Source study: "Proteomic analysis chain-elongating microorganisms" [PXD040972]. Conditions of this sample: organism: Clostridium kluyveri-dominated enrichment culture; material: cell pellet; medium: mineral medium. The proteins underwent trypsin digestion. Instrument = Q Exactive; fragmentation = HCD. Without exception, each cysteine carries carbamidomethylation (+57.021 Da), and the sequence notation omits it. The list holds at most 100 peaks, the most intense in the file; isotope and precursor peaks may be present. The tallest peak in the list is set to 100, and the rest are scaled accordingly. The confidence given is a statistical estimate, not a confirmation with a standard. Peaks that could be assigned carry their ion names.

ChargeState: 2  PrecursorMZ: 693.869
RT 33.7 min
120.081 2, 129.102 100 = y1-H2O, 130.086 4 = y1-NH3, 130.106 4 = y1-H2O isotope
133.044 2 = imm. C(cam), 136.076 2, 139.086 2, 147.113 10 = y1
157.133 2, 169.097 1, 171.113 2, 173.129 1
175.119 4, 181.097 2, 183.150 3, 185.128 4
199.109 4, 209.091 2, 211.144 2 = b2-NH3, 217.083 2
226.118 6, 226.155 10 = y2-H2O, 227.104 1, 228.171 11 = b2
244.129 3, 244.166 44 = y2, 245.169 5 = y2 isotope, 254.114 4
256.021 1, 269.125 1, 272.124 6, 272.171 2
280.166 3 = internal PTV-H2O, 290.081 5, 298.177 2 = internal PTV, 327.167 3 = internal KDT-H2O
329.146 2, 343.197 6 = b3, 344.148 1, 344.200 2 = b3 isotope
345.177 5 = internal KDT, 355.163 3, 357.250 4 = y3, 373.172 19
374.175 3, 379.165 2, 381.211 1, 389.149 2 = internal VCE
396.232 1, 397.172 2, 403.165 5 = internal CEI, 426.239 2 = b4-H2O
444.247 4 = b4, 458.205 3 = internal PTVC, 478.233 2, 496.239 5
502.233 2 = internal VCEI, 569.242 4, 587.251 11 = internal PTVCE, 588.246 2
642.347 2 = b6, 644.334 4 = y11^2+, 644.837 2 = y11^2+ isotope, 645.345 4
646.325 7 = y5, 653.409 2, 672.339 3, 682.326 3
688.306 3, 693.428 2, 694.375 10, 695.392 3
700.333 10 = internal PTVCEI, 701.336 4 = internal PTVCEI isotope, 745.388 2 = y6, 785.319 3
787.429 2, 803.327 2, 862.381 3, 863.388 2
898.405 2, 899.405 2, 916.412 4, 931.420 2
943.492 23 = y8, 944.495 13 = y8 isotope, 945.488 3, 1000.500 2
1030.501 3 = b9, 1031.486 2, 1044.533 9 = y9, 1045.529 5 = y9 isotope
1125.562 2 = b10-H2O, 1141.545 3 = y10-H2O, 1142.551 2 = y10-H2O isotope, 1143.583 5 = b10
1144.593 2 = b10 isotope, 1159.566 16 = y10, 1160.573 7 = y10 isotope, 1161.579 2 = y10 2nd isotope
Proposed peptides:
* VKDTPTVCEIPK, probability 0.99
Modifications: only the fixed ones
Chemical formula: C60H103N15O20S
Bonds covered: 9 of 11
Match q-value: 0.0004
Stretches of unproven order: P5-T6, C8-E9